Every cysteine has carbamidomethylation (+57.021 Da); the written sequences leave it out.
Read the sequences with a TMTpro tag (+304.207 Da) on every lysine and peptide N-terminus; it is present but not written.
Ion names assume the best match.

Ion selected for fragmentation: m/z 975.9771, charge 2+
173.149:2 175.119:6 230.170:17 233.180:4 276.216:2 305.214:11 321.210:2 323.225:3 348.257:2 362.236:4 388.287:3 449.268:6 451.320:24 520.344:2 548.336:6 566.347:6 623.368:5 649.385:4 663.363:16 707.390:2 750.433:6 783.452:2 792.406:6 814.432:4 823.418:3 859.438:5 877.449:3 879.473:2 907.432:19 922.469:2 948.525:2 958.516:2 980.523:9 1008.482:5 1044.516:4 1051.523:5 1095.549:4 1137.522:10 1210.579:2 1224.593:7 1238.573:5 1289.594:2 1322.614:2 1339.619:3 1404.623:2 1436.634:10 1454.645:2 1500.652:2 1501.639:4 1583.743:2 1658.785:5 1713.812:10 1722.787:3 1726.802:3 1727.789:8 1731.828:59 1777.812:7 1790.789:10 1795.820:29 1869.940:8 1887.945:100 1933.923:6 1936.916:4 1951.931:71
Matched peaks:
451.320 → y1
566.347 → y2
814.432 → y4
1044.516 → y6
362.236 → b1
449.268 → b2
548.336 → b3
663.363 → b4
792.406 → b5
907.432 → b6
1008.482 → b7
1137.522 → b8
1238.573 → b9
649.385 → y3-CH4SO
750.433 → y4-CH4SO
879.473 → y5-CH4SO
980.523 → y6-CH4SO
1095.549 → y7-CH4SO
1224.593 → y8-CH4SO
1339.619 → y9-CH4SO
1436.634 → b11-CH4SO
520.344 → a3
1210.579 → a9
305.214 → tag ion
Proposed sequence: GSVDEDTETM(ox)DK (confident, 99%)
Modifications: oxidation on M10
Precursor mass error: +0.6 ppm
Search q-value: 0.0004
Precursor neutral mass: 1949.940 Da
Order not fixed by the main ion series: none

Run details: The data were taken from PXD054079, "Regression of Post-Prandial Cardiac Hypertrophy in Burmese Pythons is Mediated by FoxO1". The sample is from Python bivittatus. Recorded for this sample: material: heart ventricle tissue; mixed: pooled feeding timepoints (TMT multiplex). The enzyme used for digestion was trypsin. Note that the instrument was Q Exactive HF-X. The software merged each recognised isotope cluster into one peak at charge 1.